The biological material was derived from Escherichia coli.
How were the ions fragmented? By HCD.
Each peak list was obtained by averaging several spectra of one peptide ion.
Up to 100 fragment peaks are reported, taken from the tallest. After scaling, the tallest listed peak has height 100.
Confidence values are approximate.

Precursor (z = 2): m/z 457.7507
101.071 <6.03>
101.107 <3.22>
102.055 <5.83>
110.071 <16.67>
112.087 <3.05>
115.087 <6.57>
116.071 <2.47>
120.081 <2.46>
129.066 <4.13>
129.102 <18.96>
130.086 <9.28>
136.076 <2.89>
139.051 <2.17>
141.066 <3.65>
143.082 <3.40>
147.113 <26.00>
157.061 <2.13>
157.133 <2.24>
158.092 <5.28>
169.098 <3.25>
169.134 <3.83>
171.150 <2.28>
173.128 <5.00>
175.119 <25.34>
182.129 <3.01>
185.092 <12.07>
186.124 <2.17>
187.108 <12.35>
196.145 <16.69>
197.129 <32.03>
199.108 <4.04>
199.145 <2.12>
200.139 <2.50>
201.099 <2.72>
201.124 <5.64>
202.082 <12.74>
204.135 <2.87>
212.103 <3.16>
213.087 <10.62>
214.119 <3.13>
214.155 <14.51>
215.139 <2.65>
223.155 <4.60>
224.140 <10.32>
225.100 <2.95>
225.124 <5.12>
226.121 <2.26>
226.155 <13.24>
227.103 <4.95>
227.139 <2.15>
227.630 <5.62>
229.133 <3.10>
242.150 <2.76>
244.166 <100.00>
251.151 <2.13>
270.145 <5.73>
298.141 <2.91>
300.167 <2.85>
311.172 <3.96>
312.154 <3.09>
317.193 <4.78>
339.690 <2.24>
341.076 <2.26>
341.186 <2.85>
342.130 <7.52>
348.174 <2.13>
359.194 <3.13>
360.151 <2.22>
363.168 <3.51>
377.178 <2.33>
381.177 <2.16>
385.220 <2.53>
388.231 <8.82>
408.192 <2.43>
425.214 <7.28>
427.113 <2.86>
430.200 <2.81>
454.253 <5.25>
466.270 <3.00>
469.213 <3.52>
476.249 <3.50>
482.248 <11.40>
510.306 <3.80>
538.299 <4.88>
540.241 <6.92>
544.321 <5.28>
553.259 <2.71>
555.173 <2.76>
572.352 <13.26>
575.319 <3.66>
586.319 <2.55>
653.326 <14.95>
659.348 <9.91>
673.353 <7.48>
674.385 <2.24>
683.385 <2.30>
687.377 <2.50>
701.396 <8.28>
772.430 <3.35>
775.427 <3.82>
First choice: QLSNLDPK, probability 99%
Formula: C39H67N11O14; Calculated mass: 913.4869 Da; Intensity explained: 39%; Bonds covered: 5 of 7; From protein: Outer membrane protein A (ompA, P0A910); Position in protein: 244-251; Order not fixed by the main ion series: Q1-L2, N4-L5
Matched peaks:
101.07	a1
101.11	immonium K
129.10	y1-H2O
130.09	y1-NH3
147.11	y1
214.16	a2
224.14	b2-H2O
225.12	b2-NH3
226.16	y2-H2O
227.14	y2-NH3
242.15	b2
244.17	y2
311.17	b3-H2O
312.15	b3-NH3
341.19	y3-H2O
359.19	y3
425.21	b4-H2O
430.20	int. SNLD
538.30	b5-H2O
586.32	y5
653.33	b6-H2O
673.35	y6